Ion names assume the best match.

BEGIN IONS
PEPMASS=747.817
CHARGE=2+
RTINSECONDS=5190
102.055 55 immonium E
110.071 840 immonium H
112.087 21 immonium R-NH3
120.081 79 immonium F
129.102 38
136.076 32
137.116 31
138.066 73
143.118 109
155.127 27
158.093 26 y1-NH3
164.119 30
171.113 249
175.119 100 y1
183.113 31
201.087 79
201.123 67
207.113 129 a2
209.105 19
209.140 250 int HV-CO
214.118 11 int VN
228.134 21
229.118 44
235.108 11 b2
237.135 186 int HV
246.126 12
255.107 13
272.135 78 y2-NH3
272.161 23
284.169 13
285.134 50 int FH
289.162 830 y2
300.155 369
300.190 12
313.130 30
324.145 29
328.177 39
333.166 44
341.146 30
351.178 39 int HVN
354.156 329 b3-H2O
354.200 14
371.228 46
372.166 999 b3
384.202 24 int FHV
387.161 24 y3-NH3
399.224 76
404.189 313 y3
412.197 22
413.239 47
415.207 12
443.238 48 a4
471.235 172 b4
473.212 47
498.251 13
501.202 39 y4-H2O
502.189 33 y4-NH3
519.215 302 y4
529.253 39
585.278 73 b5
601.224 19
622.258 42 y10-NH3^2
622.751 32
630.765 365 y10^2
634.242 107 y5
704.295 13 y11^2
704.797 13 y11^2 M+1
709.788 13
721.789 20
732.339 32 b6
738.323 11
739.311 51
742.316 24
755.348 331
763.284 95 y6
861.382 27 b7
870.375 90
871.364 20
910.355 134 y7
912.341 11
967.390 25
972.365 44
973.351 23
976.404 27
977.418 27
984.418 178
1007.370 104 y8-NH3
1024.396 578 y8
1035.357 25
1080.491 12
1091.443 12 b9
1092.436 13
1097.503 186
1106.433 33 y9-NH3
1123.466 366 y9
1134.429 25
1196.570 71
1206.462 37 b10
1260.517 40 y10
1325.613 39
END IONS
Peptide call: SFHVNFEDN[+0.9840]DNR (very strong)
Mods: deamidation on N9 | Chemical formula: C63H87N19O24 | Theoretical neutral mass: 1493.6171 Da | Intensity explained: 70% | Protein: Carbonic anhydrase 1 (CA1, P00915) | Measured neutral mass: 1493.619 Da | Order taken from the database: none

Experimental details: This sample is of Homo sapiens origin. The sample: material: formalin-fixed paraffin-embedded tumor tissue; clinical group: diffuse large B-cell lymphoma; mixed: patient tumor and super-SILAC cell line standard; extract: tryptic peptides, strong anion exchange fractionation. For these spectra the fragmentation method was HCD.